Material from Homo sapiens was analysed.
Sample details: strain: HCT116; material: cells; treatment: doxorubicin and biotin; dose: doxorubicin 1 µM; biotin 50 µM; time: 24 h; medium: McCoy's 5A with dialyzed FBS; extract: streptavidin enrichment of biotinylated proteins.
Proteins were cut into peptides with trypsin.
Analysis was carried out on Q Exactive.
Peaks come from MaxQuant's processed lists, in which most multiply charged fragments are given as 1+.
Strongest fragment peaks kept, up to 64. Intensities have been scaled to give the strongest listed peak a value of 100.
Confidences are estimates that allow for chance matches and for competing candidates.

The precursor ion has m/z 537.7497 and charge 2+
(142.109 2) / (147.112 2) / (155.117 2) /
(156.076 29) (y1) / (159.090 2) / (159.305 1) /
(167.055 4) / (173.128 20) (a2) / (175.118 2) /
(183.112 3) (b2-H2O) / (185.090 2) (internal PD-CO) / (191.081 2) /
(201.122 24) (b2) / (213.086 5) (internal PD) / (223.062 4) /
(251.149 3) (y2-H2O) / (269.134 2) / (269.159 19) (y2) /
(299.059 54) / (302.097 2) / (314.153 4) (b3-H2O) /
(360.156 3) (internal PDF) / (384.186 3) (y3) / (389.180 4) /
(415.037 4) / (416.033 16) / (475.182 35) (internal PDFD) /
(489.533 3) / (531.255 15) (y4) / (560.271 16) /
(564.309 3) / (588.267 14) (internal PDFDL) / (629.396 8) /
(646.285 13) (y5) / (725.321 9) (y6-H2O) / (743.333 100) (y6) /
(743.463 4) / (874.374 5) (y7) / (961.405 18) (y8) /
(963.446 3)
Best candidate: ISMPDFDLH
Certainty: confident, 99%
Runners-up: none
PTMs: none; Share of listed intensity explained: 70%; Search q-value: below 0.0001; Neutral mass: 1073.485 Da